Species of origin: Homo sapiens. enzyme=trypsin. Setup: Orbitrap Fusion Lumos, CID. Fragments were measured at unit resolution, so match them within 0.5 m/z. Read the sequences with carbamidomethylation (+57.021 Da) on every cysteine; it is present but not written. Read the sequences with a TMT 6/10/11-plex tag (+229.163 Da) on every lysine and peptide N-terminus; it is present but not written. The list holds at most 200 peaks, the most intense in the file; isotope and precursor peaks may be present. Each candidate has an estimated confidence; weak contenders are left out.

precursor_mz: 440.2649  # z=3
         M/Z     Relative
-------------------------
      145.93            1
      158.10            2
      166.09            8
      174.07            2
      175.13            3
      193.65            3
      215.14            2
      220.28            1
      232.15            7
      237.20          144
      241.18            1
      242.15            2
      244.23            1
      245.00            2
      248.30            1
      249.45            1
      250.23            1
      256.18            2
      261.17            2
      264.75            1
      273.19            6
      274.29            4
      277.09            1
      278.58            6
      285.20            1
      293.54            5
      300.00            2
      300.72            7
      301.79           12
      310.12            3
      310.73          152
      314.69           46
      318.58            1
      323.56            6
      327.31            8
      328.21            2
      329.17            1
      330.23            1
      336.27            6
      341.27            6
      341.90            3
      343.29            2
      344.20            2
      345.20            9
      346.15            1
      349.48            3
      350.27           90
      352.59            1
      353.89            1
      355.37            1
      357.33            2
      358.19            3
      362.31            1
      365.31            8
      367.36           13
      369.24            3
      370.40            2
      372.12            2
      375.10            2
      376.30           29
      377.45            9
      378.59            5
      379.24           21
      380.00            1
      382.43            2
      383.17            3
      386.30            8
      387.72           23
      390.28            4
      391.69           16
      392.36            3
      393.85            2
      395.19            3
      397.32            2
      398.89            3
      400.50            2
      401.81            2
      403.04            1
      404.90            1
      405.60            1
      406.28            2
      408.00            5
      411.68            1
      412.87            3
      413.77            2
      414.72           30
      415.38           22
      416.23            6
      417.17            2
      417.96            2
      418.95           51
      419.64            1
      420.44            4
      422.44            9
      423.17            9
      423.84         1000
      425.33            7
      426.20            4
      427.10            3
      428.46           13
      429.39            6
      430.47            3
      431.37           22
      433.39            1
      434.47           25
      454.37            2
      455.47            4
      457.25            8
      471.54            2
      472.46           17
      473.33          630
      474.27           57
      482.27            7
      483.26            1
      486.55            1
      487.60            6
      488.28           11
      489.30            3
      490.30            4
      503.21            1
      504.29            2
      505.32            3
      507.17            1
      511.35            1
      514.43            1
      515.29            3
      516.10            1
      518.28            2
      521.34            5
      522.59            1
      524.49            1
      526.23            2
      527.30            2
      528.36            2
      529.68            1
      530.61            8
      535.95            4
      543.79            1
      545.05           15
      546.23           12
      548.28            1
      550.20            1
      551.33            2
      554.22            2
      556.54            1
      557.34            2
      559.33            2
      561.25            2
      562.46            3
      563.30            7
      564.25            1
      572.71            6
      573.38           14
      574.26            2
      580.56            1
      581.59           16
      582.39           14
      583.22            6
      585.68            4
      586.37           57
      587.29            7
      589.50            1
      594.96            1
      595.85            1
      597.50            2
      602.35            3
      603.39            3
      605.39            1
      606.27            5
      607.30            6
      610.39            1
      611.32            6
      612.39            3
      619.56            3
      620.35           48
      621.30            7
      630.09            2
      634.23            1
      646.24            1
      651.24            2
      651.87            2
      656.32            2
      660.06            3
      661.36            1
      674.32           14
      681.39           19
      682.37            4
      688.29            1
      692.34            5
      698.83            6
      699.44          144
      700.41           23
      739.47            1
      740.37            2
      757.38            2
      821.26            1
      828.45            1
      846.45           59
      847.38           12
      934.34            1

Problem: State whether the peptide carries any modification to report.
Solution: Nope.

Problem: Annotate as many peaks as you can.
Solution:
- 237.20: y4^2
- 310.73: b3^2
- 350.27: y6^2
- 423.84: y7^2 or b5^2
- 434.47: p-H2O^3
- 473.33: y4
- 474.27: y4+i
- 586.37: y5
- 587.29: y5+i
- 620.35: b3
- 621.30: b3+i
- 699.44: y6
- 700.41: y6+i

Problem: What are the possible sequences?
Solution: ENFLLARAR (85%)

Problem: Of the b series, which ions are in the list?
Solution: b3.

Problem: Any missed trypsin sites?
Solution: Missed cleavage count: 1; located after R7.

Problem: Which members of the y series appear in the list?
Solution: y4, y5 and y6.

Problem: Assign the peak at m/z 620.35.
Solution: mz=620.35; ion=b3; description=the first 3 residues (ENF), charge 1+